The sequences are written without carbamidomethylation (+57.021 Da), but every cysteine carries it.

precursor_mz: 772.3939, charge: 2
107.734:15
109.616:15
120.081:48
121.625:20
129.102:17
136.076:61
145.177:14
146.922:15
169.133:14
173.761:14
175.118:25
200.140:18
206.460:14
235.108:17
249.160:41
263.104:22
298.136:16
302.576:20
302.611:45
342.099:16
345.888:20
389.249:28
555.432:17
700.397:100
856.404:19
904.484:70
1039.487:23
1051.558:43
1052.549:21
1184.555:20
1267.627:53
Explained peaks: 175.12 [y1], 389.25 [y3], 700.40 [y6], 904.48 [y8], 1051.56 [y9], 1267.63 [y11], 249.16 [a2], 120.08 [F immonium], 136.08 [Y immonium]
Best match: LYDTFGFPVDLTR (99%)
Monoisotopic mass: 1542.7718 Da | Mass error: +0.9 ppm | Matched intensity: 53% | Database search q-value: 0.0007 | Source protein: Alanine--tRNA ligase (ALA1, A0A1L9UII1) | Position in protein: 481-493

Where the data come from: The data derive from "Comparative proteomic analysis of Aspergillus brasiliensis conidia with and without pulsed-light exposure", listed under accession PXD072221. The sample was prepared from Aspergillus brasiliensis CBS 101740. Experimental condition: strain: CBS 101740; material: conidia; treatment: untreated control; dose: 0 J/cm2. For digestion, trypsin was used. Instrument = Q Exactive HF.